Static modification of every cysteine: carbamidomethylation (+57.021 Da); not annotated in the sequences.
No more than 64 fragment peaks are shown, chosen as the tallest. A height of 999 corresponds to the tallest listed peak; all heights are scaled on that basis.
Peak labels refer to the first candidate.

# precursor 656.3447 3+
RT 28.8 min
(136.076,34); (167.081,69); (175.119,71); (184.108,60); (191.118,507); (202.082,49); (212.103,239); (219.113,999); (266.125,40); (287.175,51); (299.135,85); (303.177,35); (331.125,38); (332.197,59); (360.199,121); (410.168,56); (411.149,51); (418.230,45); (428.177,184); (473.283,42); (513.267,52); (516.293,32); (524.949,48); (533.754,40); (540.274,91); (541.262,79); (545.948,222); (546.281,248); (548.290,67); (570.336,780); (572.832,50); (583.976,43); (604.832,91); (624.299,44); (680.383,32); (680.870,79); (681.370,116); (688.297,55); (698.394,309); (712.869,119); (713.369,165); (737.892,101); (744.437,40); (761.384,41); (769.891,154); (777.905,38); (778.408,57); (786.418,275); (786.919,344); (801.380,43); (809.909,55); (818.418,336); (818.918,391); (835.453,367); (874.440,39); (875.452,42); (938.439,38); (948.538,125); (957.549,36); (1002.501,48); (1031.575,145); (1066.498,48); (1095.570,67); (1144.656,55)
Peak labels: {"175.119": "y1", "184.108": "int(PN-CO)", "191.118": "a2", "202.082": "int(NS)", "212.103": "int(PN)", "219.113": "b2", "266.125": "int(HQ)", "299.135": "int(PNS)", "303.177": "y3", "331.125": "int(NSE)", "332.197": "b3", "360.199": "y4", "418.230": "y8^2", "428.177": "int(PNSE)", "473.283": "y5", "516.293": "y10-CH4SO^2", "541.262": "int(PNSEI)", "545.948": "y15^3", "546.281": "y15^3 isotope", "548.290": "y10^2", "570.336": "y6", "572.832": "y11-CH4SO^2", "604.832": "y11^2", "680.870": "y13-CH4SO^2", "681.370": "y7-NH3", "688.297": "int(PNSEIM[Oxidation])", "698.394": "y7", "712.869": "y13^2", "713.369": "y13^2 isotope", "737.892": "y14-CH4SO^2", "761.384": "y14-NH3^2", "769.891": "y14^2", "786.418": "y15-CH4SO^2", "786.919": "y15-CH4SO^2 isotope", "809.909": "y15-NH3^2", "818.418": "y15^2", "818.918": "y15^2 isotope", "835.453": "y8", "948.538": "y9", "1031.575": "y10-CH4SO", "1095.570": "y10", "1144.656": "y11-CH4SO"}
Top hit: FALPNSEIM[Oxidation]IHQPLGGAR
Est. probability: 0.99
Other possibilities: n/a
Modified residues: oxidation on M9
Mass error: +1.4 ppm
Share of listed intensity explained: 88%
Taxon: Acetivibrio thermocellus
Observed mass: 1966.012 Da

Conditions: Sample details: organism: SEM1b microbial consortium (Ruminiclostridium thermocellum, Coprothermobacter proteolyticus, Methanothermobacter thermautotrophicus and others); material: cells from culture; medium: spruce cellulose medium; time: 13 h. Cleaved with trypsin. Acquisition details: instrument Q Exactive, fragmentation HCD.